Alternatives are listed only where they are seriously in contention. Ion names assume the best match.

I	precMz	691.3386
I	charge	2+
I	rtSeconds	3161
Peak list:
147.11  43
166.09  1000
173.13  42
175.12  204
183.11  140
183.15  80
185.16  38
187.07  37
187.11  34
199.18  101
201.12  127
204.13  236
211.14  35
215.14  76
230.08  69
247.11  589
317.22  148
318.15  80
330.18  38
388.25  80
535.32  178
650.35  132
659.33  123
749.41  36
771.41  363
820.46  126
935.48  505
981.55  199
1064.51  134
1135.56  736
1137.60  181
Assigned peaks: y1 = 147.11; y2 = 204.13; y3 = 317.22; y4 = 388.25; y5 = 535.32; y6 = 650.35; y7 = 749.41; y8 = 820.46; y9 = 935.48; y10 = 1064.51; y11 = 1135.56; b2 = 247.11; b3 = 318.15; y2-17 = 187.11; b2-64 = 183.11; p-64(2+) = 659.33; internal DA = 187.07
Candidates, best first:
1. VM[+15.9949]AEDAVDFALGK (prob. 0.99)
Elemental formula: C60H96N14O21S
Monoisotopic mass: 1380.6595 Da
Share of listed intensity explained: 57%
Bond coverage: 11 of 12

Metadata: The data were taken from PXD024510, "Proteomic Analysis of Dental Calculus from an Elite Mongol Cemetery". Sample details: organism: Homo sapiens; material: dental calculus (archaeological); extract: SP3 protein extraction, trypsin digest. The digest was prepared with trypsin. Recorded on Q Exactive.